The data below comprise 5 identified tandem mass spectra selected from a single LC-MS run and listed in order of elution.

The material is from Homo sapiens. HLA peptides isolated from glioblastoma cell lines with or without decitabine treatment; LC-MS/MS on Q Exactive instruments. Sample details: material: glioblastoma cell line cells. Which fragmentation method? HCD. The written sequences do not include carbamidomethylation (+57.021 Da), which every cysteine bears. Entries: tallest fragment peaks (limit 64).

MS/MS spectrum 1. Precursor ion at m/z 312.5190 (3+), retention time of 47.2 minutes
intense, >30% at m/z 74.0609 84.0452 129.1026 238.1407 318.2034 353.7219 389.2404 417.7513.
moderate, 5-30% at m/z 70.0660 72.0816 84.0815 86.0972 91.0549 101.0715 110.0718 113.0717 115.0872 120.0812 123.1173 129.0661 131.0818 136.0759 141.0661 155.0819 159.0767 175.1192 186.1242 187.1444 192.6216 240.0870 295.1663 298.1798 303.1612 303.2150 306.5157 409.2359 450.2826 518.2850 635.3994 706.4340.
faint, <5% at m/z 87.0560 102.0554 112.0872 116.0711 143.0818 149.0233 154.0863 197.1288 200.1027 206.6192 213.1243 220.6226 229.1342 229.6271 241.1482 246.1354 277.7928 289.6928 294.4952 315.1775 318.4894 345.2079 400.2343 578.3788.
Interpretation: TGAAGKFKR
Certainty: 99%
Explained intensity: 61%
Annotation: a1 at 74.0609; imm(K-NH3) at 84.0815; int. GA-CO at 101.0715; imm(R-NH3) at 112.0872; int. AA-CO at 115.0872; imm(F) at 120.0812; int. GA at 129.0661; a2 at 131.0818; b2-H2O at 141.0661; int. AA at 143.0818; b2 at 159.0767; y1 at 175.1192; int. GK at 186.1242; int. GAA at 200.1027; y4^2+ at 289.6928; y2 at 303.2150; precursor-H2O^3+ at 306.5157; y5^2+ at 318.2034; y6-NH3^2+ at 345.2079; y6^2+ at 353.7219; y7^2+ at 389.2404; y8-NH3^2+ at 409.2359; y8^2+ at 417.7513; y3 at 450.2826; y4 at 578.3788; y5 at 635.3994; y6 at 706.4340

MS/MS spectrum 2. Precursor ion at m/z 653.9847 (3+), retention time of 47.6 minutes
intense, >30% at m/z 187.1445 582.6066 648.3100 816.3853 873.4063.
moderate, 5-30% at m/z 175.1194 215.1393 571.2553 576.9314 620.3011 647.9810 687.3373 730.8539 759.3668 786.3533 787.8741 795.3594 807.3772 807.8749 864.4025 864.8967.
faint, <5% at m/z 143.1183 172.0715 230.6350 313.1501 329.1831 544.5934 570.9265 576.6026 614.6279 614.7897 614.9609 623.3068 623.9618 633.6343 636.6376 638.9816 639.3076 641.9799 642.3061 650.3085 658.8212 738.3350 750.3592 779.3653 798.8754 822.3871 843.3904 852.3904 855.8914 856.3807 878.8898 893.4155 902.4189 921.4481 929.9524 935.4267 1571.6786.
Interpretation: TLNGGGSGAGGSRGGGQERER
Certainty: 99%
Explained intensity: 85%
Annotation: int. NG at 172.0715; y1 at 175.1194; a2 at 187.1445; b2 at 215.1393; y3^2+ at 230.6350; b3 at 329.1831; y18^3+ at 544.5934; y19^3+ at 582.6066; y12-NH3^2+ at 614.7897; y20^3+ at 620.3011; y12^2+ at 623.3068; precursor-H2O^3+ at 647.9810; precursor-NH3^3+ at 648.3100; y13-NH3^2+ at 650.3085; y13^2+ at 658.8212; y14^2+ at 687.3373; y15^2+ at 730.8539; y16-H2O^2+ at 750.3592; y16^2+ at 759.3668; y17-NH3^2+ at 779.3653; y17^2+ at 787.8741; y18-H2O^2+ at 807.3772; y18-NH3^2+ at 807.8749; y18^2+ at 816.3853; y19-H2O^2+ at 864.4025; y19-NH3^2+ at 864.8967; y19^2+ at 873.4063; b20^2+ at 893.4155; y20^2+ at 929.9524

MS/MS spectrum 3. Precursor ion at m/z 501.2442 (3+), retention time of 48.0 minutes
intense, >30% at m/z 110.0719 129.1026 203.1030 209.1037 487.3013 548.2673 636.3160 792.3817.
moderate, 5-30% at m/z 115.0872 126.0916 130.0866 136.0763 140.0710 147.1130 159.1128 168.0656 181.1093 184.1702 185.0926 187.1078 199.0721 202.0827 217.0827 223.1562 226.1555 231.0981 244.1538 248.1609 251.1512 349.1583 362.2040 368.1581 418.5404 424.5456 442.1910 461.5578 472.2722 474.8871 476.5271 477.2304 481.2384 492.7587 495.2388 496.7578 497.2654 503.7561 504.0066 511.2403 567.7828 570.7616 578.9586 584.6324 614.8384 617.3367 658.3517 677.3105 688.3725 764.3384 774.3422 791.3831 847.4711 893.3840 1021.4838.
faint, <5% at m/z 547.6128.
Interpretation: TEHLKESEADNTK
Certainty: 99%
Explained intensity: 49%
Annotation: imm(H) at 110.0719; y1-H2O at 129.1026; y1-NH3 at 130.0866; y1 at 147.1130; a2 at 203.1030; b2 at 231.0981; y2 at 248.1609; y3 at 362.2040; b3 at 368.1581; y11^3+ at 424.5456; y4 at 477.2304; b4 at 481.2384; precursor-H2O^3+ at 495.2388; y9^2+ at 511.2403; y5 at 548.2673; y10^2+ at 567.7828; b10^2+ at 570.7616; y11^2+ at 636.3160; y6 at 677.3105; y7 at 764.3384; y8 at 893.3840; y9 at 1021.4838

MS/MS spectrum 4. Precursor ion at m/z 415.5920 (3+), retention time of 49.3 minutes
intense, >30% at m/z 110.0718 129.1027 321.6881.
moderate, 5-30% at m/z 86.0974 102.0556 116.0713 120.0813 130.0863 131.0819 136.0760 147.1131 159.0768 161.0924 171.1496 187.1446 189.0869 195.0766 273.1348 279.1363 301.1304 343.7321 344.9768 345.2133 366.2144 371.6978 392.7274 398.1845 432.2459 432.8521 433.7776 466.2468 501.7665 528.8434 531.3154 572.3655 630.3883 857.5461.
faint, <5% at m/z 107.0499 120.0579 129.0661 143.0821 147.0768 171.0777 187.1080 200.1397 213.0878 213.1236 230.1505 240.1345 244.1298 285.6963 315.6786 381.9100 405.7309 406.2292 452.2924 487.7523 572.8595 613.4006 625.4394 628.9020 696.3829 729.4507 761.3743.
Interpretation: TSAKKVVVSPTK
Certainty: 99%
Explained intensity: 45%
Annotation: y2-NH3^2+ at 116.0713; y1-H2O at 129.1027; y1-NH3 at 130.0863; y1 at 147.1131; a2 at 161.0924; b2-H2O at 171.0777; b2 at 189.0869; y2-H2O at 230.1505; y3 at 345.2133; y11^3+ at 381.9100; y4 at 432.2459; y10^2+ at 528.8434; y5 at 531.3154; y11^2+ at 572.3655; y6 at 630.3883; y7 at 729.4507; y8 at 857.5461

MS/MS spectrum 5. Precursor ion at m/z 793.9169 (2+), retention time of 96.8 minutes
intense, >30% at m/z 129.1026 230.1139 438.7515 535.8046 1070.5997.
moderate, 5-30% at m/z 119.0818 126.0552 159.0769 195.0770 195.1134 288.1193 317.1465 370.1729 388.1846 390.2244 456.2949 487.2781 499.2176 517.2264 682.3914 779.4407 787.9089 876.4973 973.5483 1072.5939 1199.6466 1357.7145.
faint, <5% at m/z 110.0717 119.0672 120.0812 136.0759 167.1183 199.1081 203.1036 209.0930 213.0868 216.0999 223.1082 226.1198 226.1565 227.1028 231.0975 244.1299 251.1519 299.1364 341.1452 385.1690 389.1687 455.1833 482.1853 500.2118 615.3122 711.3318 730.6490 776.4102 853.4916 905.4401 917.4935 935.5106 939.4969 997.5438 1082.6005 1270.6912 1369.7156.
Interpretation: TQSAEPPPPPEPARI
Certainty: 99%
Explained intensity: 79%
Annotation: int. SA at 159.0769; int. PP-CO at 167.1183; int. PP at 195.1134; int. EP-CO at 199.1081; int. EP-H2O at 209.0930; b2-NH3 at 213.0868; int. QS at 216.0999; int. EP at 227.1028; b2 at 230.1139; int. SAE at 288.1193; b3-H2O at 299.1364; b3 at 317.1465; b4-H2O at 370.1729; b4 at 388.1846; y7^2+ at 390.2244; y8^2+ at 438.7515; y4 at 456.2949; y9^2+ at 487.2781; b5-H2O at 499.2176; b5 at 517.2264; y10^2+ at 535.8046; int. PPPPPE at 615.3122; y6 at 682.3914; b7 at 711.3318; y7 at 779.4407; y8 at 876.4973; b9 at 905.4401; y9 at 973.5483; y10 at 1070.5997; y11 at 1199.6466; y12 at 1270.6912; y13 at 1357.7145